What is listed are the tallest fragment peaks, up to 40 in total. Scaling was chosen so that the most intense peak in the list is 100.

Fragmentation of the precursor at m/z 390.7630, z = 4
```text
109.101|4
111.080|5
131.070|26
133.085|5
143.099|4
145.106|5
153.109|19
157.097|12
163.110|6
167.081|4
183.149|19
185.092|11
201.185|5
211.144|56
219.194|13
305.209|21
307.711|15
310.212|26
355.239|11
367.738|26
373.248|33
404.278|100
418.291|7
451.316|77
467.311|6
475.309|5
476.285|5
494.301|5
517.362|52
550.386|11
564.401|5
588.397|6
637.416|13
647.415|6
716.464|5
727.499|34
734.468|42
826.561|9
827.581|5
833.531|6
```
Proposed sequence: [iTRAQ8plex]-VIPLVPSVK[iTRAQ8plex]
Confidence: 99%
Chemical formula: C60[13C]14H130N16[15N]2O17 | Monoisotopic mass: 1559.0272 Da | Intensity explained: 72% | Bonds covered: 7 of 8 | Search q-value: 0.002
Fragment ions:
```text
109.101|4 [none]
111.080|5 [none]
131.070|26 [none]
133.085|5 [none]
143.099|4 [none]
145.106|5 [none]
153.109|19 [none]
157.097|12 [internal PS-CO]
163.110|6 [none]
167.081|4 [internal PS-H2O]
183.149|19 [internal IP-CO]
185.092|11 [internal PS]
201.185|5 [none]
211.144|56 [internal IP]
219.194|13 [none]
305.209|21 [cleaved tag]
307.711|15 [none]
310.212|26 [internal PLV]
355.239|11 [none]
367.738|26 [y4++]
373.248|33 [none]
404.278|100 [b1]
418.291|7 [none]
451.316|77 [y1]
467.311|6 [none]
475.309|5 [none]
476.285|5 [none]
494.301|5 [none]
517.362|52 [b2]
550.386|11 [y2]
564.401|5 [none]
588.397|6 [none]
637.416|13 [y3]
647.415|6 [none]
716.464|5 [y4-H2O]
727.499|34 [b4]
734.468|42 [y4]
826.561|9 [b5]
827.581|5 [none]
833.531|6 [y5]
```

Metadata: Taxonomy: Phaeodactylum tricornutum. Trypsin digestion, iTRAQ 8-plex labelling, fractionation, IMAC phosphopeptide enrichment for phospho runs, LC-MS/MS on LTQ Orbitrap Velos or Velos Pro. Sample conditions: material: cells. The protein sample was treated with trypsin for digestion. The instrument was LTQ Orbitrap Velos.